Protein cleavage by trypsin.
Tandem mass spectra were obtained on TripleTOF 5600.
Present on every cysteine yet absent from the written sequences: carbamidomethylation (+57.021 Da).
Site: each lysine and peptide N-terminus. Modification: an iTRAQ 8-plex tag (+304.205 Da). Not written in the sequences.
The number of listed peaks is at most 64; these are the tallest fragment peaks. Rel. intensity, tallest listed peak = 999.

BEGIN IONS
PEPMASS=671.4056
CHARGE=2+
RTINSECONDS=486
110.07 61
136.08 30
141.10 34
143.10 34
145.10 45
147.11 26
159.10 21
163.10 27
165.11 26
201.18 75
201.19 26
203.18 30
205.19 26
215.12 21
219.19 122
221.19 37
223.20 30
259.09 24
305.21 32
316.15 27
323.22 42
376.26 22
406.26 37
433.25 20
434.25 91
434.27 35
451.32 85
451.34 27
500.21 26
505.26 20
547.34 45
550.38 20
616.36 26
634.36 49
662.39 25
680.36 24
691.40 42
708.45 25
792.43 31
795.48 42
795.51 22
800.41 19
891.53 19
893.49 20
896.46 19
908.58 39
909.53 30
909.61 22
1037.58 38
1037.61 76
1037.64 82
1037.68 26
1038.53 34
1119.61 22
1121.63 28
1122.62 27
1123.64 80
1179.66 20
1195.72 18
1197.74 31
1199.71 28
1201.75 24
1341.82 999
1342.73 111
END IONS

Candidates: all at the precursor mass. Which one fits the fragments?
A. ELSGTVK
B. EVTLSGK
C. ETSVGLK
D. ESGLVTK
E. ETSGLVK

Final answer: A, ELSGTVK. Matched fragment ions of the b and y series: 10 for A, 5 for B, 3 for C, 4 for D and 5 for E.

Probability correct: 0.90
Fragment ions: 305.21 is intact tag, 406.26 is a1, 434.25 is b1, 451.32 is y1, 547.34 is b2, 550.38 is y2, 616.36 is b3-18, 634.36 is b3, 691.40 is b4, 708.45 is y4, 792.43 is b5, 795.48 is y5, 891.53 is y6-17, 908.58 is y6, 1341.82 is precursor